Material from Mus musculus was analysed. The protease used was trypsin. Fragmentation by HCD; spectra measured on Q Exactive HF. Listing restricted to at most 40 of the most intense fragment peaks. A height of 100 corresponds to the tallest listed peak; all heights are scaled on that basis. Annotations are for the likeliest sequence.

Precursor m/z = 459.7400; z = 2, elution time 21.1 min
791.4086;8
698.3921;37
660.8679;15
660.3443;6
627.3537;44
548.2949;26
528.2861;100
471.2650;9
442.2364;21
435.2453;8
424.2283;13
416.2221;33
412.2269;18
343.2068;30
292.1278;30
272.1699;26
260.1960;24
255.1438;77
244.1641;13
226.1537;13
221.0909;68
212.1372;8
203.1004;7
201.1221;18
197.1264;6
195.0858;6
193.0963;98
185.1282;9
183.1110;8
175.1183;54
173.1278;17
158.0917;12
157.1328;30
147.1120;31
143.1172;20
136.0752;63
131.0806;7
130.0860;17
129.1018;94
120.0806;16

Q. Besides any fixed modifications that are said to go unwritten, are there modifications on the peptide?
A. No modifications to list.

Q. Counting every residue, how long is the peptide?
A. It contains 9 residues.

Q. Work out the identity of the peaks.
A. 175.1183 -> y1; 272.1699 -> y2; 471.2650 -> y4; 528.2861 -> y5; 627.3537 -> y6; 698.3921 -> y7; 221.0909 -> b2; 292.1278 -> b3; 158.0917 -> y1-NH3; 255.1438 -> y2-NH3; 193.0963 -> a2; 136.0752 -> imm Y

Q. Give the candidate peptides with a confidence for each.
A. GYAVGAQPR [98%]

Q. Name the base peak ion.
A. The ion y5 accounts for m/z 528.2861: the last 5 residues (GAQPR), charge 1+.

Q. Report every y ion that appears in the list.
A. y1, y2, y4, y5, y6 and y7.

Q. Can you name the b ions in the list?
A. b2 and b3.